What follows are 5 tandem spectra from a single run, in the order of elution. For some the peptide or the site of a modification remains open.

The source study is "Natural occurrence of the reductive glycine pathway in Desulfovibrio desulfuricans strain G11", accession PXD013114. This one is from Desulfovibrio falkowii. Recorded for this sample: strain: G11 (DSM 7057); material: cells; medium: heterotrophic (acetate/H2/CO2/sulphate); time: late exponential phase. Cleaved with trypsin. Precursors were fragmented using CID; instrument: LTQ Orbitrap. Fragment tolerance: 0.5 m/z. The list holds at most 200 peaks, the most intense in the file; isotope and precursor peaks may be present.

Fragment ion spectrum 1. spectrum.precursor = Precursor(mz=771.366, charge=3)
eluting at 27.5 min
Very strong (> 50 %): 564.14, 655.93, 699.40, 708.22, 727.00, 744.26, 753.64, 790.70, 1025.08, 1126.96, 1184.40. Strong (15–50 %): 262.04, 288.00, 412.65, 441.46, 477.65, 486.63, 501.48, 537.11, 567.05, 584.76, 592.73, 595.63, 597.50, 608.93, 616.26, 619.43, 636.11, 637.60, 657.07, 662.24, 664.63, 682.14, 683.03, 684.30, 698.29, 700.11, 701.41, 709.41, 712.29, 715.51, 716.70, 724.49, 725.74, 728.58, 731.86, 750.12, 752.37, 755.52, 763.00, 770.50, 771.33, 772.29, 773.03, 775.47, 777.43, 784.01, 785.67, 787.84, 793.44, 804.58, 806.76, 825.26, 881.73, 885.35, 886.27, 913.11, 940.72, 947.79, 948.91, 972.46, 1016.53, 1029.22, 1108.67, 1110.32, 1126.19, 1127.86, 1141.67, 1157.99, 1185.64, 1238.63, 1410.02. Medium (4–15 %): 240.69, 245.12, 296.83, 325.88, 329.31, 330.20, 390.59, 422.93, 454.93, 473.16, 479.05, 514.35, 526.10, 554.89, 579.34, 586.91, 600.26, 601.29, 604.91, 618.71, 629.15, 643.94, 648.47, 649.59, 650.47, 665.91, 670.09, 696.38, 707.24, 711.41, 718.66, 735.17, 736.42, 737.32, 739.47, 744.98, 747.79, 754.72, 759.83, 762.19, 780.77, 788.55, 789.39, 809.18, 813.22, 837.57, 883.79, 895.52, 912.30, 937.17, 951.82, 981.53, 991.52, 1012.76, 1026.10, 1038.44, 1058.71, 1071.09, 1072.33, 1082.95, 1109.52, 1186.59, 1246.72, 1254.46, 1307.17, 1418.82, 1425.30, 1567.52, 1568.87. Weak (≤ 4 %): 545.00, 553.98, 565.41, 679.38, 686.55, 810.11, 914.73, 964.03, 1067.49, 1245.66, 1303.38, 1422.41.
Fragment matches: 262.04 y2, 288.00 b3, 486.63 y8^2, 526.10 b5-H2O, 592.73 b12^2, 655.93 y12^2, 670.09 b14^2, 735.17 y14^2, 744.26 b7, 784.01 y15^2, 883.79 y17^2, 885.35 y7, 912.30 b9, 947.79 y18^2, 972.46 y8, 1025.08 b20^2, 1029.22 y9, 1067.49 y20-H2O^2, 1126.19 y10, 1184.40 b12, 1254.46 y11
Top hit: SAEKQSIPASGQPGSPHEMESR as its M+2 isotope (confident)
Residues whose order the peaks leave open: S1-E3, S6-I7, P16-E20, S21-R22

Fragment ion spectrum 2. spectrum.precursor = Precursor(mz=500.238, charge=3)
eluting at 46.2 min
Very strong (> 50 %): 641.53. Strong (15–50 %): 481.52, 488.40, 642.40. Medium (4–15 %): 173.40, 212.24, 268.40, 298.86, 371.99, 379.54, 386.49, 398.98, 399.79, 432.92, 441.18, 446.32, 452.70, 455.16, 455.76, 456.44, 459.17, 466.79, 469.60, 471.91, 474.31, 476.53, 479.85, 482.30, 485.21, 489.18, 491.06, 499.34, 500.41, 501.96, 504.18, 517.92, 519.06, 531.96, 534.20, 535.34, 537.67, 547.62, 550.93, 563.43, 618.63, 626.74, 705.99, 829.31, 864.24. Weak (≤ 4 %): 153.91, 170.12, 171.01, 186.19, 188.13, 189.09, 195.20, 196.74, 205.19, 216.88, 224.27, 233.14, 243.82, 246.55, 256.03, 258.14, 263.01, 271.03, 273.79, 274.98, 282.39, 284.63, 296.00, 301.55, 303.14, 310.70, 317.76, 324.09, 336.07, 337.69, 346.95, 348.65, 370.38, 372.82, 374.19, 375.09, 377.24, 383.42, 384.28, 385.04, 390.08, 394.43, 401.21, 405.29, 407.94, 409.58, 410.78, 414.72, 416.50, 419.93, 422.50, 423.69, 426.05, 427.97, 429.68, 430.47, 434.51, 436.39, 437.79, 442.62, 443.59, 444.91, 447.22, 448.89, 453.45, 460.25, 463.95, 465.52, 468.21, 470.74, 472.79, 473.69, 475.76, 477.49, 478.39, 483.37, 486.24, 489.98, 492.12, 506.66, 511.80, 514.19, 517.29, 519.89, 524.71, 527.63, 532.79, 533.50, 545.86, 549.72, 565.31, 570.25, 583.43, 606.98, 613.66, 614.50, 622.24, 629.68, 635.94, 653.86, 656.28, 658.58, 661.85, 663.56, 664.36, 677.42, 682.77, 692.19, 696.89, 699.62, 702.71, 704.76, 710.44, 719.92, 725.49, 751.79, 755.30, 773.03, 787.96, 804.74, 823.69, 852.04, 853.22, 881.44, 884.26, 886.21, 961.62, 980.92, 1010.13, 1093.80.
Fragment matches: 455.16 y7^2, 481.52 y8-H2O^2, 488.40 y4, 547.62 y9^2, 641.53 y11^2
Top hit: SEGMNAYKEEIAR as its M+1 isotope (confident)
Residues whose order the peaks leave open: S1-E2, G3-M4, N5-A6, Y7-E9, E10-R13

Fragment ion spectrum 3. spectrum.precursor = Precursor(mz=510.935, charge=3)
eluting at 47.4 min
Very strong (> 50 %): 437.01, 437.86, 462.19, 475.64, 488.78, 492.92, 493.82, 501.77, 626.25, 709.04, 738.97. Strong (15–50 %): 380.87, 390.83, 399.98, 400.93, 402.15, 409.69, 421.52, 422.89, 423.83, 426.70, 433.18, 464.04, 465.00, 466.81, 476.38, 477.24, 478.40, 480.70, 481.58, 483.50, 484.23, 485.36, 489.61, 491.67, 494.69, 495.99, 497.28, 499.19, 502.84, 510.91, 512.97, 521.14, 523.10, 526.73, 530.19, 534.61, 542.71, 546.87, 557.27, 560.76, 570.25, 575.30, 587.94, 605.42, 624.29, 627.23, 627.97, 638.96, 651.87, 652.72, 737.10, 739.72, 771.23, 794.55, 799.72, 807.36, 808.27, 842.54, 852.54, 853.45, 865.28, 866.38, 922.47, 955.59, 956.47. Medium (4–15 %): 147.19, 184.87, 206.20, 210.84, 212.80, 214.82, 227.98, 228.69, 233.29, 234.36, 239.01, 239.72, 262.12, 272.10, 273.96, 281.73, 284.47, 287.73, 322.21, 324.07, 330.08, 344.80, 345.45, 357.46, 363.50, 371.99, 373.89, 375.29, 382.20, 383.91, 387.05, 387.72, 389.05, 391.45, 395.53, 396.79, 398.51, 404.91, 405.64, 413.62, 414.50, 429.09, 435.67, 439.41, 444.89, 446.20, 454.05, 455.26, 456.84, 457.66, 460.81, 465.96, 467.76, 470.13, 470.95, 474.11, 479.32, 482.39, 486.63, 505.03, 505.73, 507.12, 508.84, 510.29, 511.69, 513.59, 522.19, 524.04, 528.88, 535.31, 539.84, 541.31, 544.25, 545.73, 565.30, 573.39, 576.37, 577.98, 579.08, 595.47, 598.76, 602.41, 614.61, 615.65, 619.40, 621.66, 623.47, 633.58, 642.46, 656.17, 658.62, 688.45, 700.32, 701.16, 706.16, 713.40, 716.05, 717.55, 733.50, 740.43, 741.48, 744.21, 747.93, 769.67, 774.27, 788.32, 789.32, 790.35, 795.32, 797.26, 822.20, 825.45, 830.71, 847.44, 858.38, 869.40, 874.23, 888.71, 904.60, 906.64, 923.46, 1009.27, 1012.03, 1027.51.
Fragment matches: 262.12 y2, 344.80 y6^2, 444.89 y8^2, 462.19 y4, 478.40 b8^2, 534.61 b9^2, 570.25 b10^2, 575.30 y5, 576.37 y5+i, 642.46 b5, 651.87 y11^2, 688.45 y6, 709.04 y12^2, 771.23 b6, 842.54 b7, 955.59 b8, 956.47 b8+i
Top hit: LNEEREAILAESR as its M+1 isotope (confident)
Residues whose order the peaks leave open: E3-R5, S12-R13

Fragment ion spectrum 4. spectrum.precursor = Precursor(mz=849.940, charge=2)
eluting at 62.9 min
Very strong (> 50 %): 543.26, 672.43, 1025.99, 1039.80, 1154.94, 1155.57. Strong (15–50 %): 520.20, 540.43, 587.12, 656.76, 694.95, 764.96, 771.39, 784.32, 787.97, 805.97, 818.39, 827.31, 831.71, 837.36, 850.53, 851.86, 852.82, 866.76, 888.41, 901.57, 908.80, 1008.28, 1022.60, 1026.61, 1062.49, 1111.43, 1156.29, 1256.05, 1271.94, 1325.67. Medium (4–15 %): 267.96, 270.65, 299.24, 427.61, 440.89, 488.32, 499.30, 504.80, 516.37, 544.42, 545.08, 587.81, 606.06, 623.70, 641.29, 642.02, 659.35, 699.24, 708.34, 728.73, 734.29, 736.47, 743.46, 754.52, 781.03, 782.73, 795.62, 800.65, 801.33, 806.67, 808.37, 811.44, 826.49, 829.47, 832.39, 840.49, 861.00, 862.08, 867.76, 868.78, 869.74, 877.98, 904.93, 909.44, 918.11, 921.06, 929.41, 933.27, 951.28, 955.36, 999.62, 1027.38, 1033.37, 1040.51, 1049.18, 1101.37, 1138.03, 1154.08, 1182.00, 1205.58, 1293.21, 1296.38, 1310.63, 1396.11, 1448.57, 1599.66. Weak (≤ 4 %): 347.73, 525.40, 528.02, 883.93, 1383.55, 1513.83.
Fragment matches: 520.20 y10^2, 525.40 y5-H2O, 543.26 y5, 544.42 y5+i, 545.08 b6, 641.29 b7-H2O, 659.35 b7, 672.43 y6, 743.46 y7, 827.31 b9, 840.49 precursor-H2O^2, 955.36 b10, 1022.60 y10-NH3, 1026.61 b11, 1039.80 y10, 1155.57 b12, 1325.67 y13, 1513.83 y15
Top hit: ALMGATNPAQAEPGTLR as its M+1 isotope (probable)
Residues whose order the peaks leave open: A1-L2, M3-G4, A5-T6, P8-A9, P13-R17

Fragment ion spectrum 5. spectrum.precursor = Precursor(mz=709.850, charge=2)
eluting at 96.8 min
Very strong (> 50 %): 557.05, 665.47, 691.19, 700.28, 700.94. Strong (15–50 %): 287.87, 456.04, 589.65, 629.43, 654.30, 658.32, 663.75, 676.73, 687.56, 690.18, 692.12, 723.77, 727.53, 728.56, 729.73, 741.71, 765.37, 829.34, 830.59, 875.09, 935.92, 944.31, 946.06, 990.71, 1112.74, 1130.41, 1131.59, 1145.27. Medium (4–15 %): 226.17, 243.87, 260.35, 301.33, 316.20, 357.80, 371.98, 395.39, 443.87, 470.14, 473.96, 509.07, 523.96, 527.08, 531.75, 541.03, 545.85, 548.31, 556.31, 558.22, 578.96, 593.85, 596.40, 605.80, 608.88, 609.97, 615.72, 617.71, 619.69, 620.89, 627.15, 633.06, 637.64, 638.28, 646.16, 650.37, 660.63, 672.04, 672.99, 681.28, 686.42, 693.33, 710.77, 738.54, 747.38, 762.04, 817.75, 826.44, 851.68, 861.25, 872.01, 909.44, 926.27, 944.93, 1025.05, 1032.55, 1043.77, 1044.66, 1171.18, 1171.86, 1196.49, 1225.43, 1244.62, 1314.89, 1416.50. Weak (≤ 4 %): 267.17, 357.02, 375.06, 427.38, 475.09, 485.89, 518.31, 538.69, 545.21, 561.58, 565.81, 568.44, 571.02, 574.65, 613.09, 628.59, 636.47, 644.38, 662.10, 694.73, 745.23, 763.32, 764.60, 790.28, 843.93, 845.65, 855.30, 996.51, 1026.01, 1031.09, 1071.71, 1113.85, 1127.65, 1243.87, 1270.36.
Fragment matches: 287.87 b2, 357.02 b3-H2O, 375.06 b3, 456.04 b4-H2O, 690.18 b6, 700.28 precursor-H2O^2, 829.34 y7, 926.27 y8-H2O, 944.31 y8, 1130.41 y10, 1131.59 y10+i, 1225.43 b11-H2O
Top hit: TWSVDTPEDLVR as its M+1 isotope (possible)